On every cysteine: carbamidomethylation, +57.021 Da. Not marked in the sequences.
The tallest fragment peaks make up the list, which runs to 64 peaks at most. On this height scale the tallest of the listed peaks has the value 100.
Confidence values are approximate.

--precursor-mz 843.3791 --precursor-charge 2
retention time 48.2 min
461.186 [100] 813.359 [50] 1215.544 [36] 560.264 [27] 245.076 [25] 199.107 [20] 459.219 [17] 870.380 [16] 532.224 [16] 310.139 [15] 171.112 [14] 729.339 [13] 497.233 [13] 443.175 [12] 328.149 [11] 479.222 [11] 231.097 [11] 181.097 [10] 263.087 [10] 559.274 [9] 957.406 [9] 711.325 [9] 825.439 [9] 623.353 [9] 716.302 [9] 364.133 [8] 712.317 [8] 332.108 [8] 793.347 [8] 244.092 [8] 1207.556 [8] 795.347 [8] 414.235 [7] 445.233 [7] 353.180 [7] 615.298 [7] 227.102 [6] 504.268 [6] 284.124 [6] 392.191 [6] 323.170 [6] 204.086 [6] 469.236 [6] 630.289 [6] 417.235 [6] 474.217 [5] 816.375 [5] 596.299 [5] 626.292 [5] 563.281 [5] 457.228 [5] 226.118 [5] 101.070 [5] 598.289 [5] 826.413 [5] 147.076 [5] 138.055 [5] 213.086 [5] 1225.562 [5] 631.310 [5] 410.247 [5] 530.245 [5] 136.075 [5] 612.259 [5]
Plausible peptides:
* GLTDDQVSGPPSAPTED - 99%
Calculated monoisotopic mass: 1684.7428 Da; Matched intensity: 60%; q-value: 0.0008; Organism: Mus musculus; Stretches of unproven order: G1-L2, T3-V7, P11-S12, E16-D17
Peak labels: 101.07 (immonium Q); 171.11 (b2); 181.10 (internal PT-H2O); 199.11 (internal PT); 213.09 (internal TE-H2O); 231.10 (internal TE); 244.09 (internal DQ); 245.08 (y2-H2O); 263.09 (y2); 310.14 (internal PTE-H2O); 328.15 (internal PTE); 332.11 (internal TDD); 353.18 (internal PPSA); 364.13 (y3); 443.18 (y4-H2O); 461.19 (y4); 532.22 (y5); 612.26 (b6-H2O); 711.33 (b7-H2O); 712.32 (b7-NH3); 716.30 (y7); 729.34 (b7); 795.35 (y8-H2O); 813.36 (y8); 816.38 (b8); 870.38 (y9); 957.41 (y10); 1207.56 (b13-H2O); 1225.56 (b13)

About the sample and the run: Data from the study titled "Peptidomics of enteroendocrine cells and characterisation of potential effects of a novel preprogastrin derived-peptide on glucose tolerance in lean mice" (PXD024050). Sample source (organism): Mus musculus. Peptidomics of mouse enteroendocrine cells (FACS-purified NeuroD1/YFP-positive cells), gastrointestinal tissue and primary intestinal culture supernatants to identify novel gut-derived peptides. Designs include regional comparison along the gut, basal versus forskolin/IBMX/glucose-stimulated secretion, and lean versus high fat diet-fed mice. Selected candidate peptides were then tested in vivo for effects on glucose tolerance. The analysis was done without digesting the sample with a protease. Instrument for these spectra: Q Exactive.